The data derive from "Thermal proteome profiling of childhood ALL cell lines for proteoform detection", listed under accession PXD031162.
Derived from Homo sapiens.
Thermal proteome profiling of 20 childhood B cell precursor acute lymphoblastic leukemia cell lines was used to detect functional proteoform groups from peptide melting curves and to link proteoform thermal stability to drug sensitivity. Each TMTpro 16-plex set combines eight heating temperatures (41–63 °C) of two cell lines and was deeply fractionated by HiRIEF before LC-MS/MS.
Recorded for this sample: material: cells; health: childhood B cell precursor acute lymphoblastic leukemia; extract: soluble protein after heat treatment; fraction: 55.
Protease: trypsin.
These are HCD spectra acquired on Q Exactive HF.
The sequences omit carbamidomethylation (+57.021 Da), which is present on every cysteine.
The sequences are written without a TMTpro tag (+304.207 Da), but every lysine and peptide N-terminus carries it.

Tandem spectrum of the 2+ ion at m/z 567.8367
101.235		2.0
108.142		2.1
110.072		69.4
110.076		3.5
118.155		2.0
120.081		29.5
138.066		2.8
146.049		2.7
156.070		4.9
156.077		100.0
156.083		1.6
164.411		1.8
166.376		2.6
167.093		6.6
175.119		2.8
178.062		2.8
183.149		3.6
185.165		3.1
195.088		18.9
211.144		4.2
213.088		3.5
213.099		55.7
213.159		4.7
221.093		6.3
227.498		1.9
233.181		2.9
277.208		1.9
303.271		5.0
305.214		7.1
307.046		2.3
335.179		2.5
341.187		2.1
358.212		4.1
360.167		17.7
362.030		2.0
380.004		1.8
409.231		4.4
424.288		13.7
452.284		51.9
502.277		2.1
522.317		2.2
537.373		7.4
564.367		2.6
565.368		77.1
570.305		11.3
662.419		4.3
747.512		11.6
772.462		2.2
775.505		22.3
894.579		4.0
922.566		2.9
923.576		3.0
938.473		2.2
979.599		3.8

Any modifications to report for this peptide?
No, none.

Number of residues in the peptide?
7 residues long.

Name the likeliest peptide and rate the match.
1) FLPLFGH 0.98

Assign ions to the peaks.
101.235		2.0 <?>
108.142		2.1 <?>
110.072		69.4 <imm(H)>
110.076		3.5 <?>
118.155		2.0 <?>
120.081		29.5 <imm(F)>
138.066		2.8 <y1-18>
146.049		2.7 <?>
156.070		4.9 <?>
156.077		100.0 <y1>
156.083		1.6 <?>
164.411		1.8 <?>
166.376		2.6 <?>
167.093		6.6 <?>
175.119		2.8 <?>
178.062		2.8 <?>
183.149		3.6 <int(LP-28)>
185.165		3.1 <?>
195.088		18.9 <y2-18>
211.144		4.2 <int(LP)>
213.088		3.5 <?>
213.099		55.7 <y2>
213.159		4.7 <?>
221.093		6.3 <?>
227.498		1.9 <?>
233.181		2.9 <?>
277.208		1.9 <?>
303.271		5.0 <?>
305.214		7.1 <whole tag>
307.046		2.3 <?>
335.179		2.5 <?>
341.187		2.1 <?>
358.212		4.1 <int(PLF)>
360.167		17.7 <y3>
362.030		2.0 <?>
380.004		1.8 <?>
409.231		4.4 <?>
424.288		13.7 <a1>
452.284		51.9 <b1>
502.277		2.1 <?>
522.317		2.2 <?>
537.373		7.4 <a2>
564.367		2.6 <?>
565.368		77.1 <b2>
570.305		11.3 <y5>
662.419		4.3 <b3>
747.512		11.6 <a4>
772.462		2.2 <?>
775.505		22.3 <b4>
894.579		4.0 <a5>
922.566		2.9 <b5>
923.576		3.0 <b5 iso1>
938.473		2.2 <?>
979.599		3.8 <b6>